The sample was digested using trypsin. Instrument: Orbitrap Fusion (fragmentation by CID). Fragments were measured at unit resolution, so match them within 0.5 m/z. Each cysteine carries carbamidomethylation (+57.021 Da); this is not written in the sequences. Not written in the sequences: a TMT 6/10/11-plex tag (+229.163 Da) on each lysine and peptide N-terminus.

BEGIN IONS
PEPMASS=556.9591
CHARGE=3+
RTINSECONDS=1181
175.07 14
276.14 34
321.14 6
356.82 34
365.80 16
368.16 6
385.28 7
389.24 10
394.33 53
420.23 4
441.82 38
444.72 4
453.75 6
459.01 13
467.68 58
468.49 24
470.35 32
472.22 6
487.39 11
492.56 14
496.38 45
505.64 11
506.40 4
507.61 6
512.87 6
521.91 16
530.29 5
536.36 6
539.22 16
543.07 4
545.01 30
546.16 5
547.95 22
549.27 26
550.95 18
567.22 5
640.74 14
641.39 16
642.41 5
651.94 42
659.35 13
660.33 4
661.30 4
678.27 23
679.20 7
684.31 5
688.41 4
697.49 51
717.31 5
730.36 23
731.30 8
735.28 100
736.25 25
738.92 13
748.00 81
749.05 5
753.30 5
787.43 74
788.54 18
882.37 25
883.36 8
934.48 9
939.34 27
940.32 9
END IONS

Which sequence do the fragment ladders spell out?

With a charge of 3+, the precursor at m/z 556.9591 amounts to 1667.855 Da as a neutral molecule.

For the y series, read from the C-terminus and start from water plus a proton (19.018):
y1 175.07: +156.05 = R
y2 276.14: +101.07 = T
y3 389.24: +113.10 = L/I
y4 549.27: +160.03 = C(+57.02)
y5 678.27: +129.00 = E
y6 735.28: +57.01 = G
y7 882.37: +147.09 = F
y8 939.34: +56.97 = G
From the final y ion to the full peptide (MH+): 729.52 = a gap, not read here

b series, N-terminal residue first, counted from a proton (1.007):
b 659.35: +658.34 = a gap, not read here
b 730.36: +71.01 = A
b 787.43: +57.07 = G
b 934.48: +147.05 = F

Result: <658.34>AGFGECLTR, incomplete where a mass is shown. Read L as L or I.

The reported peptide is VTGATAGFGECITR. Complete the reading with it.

- (+229.16)-VTGAT: calculated 658.385, observed 658.34
Total: 1667.850 Da calculated, 1667.855 Da from the precursor.

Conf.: 0.99
Peak labels: 175.07 y1 | 276.14 y2 | 365.80 b6^2 | 368.16 y6^2 | 385.28 b7-H2O^2 | 389.24 y3 | 394.33 b7^2 | 441.82 y7^2 | 467.68 b8^2 | 470.35 y8^2 | 487.39 b9-H2O^2 or b3 | 496.38 b9^2 | 505.64 y9^2 | 530.29 a4 | 549.27 y4 | 550.95 p-H2O^3 | 640.74 b11^2 | 659.35 b5 | 678.27 y5 | 679.20 y5 13C | 688.41 b12-H2O^2 | 697.49 b12^2 | 717.31 y6-H2O | 730.36 b6 | 731.30 b6 13C | 735.28 y6 | 736.25 y6 13C | 738.92 b13-H2O^2 | 748.00 b13^2 | 787.43 b7 | 788.54 b7 13C | 882.37 y7 | 883.36 y7 13C | 934.48 b8 | 939.34 y8 | 940.32 y8 13C